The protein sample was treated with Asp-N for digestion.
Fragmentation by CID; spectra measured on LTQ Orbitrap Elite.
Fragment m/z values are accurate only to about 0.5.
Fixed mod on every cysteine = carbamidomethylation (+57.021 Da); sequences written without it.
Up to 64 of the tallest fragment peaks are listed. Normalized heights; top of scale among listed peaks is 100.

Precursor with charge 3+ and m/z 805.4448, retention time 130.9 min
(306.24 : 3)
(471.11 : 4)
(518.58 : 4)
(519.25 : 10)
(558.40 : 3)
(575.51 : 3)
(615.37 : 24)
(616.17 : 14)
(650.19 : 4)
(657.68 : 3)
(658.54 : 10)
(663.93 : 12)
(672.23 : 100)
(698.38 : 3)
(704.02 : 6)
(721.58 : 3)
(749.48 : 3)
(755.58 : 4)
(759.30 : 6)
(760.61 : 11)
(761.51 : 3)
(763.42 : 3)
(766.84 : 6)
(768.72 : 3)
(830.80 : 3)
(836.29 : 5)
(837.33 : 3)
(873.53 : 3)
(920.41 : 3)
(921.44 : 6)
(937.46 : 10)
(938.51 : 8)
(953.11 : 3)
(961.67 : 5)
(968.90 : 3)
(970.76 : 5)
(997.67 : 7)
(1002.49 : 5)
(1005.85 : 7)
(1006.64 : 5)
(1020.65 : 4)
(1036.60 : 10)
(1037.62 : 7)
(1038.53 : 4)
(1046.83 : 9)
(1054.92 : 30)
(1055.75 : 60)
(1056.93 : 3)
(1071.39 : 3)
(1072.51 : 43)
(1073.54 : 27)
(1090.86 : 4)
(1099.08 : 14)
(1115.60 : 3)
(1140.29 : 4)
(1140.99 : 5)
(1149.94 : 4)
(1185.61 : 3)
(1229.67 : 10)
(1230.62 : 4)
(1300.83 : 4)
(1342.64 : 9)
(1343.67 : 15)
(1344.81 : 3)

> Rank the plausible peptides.
DLFAKALNEINIPIAESVAVSTV
Est. probability: 0.99
Other contenders: none close

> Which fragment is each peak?
306.24 = y3, 615.37 = b11 2+, 672.23 = b12 2+, 759.30 = b7, 873.53 = b8, 1002.49 = b9, 1046.83 = b20-NH3 2+, 1054.92 = b20 2+, 1072.51 = y11, 1073.54 = y11 13C, 1099.08 = b21 2+, 1115.60 = b10, 1185.61 = y12, 1229.67 = b11, 1230.62 = b11 13C, 1342.64 = b12

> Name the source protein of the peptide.
Carbamoyl phosphate synthase arginine-specific large chain, mitochondrial (arg4, O94313), residues 209 to 231.

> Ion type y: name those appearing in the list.
y3, y11 and y12.

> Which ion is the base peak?
m/z 672.23 = b12 2+; the first 12 residues (DLFAKALNEINI), charge 2+.

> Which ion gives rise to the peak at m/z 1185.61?
The peak at m/z 1185.61 is assigned to y12, which represents the last 12 residues (IPIAESVAVSTV), charge 1+.